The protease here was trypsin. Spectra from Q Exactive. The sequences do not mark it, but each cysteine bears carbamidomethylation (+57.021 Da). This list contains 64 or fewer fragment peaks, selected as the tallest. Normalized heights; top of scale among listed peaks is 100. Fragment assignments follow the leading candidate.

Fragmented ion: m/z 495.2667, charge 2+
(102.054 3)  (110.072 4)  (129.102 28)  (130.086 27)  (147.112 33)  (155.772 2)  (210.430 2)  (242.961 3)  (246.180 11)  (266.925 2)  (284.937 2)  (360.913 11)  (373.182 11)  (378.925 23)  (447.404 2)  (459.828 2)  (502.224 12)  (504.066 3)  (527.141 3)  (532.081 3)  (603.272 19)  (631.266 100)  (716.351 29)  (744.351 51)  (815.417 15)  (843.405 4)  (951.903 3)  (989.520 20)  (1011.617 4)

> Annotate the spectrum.
- 102.054: imm(E)
- 129.102: y1-H2O+
- 130.086: y1-NH3+
- 147.112: y1+
- 246.180: y2+
- 373.182: b3+
- 502.224: b4+
- 603.272: a5+
- 631.266: b5+
- 716.351: a6+
- 744.351: b6+
- 815.417: y7-H2O+
- 989.520: precursor+

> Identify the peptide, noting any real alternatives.
RTDEEIVK
Reliability: confident

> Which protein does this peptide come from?
shikimate dehydrogenase (NADP(+)) (HMPREF9195_01327, A0AA87TEV9, Treponema medium), residues 150 to 157.

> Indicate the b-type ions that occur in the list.
b3, b4, b5 and b6.

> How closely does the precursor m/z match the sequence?
The theoretical value, m/z 495.2667, yields a relative error of -0.1 ppm.

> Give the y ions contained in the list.
y1 and y2.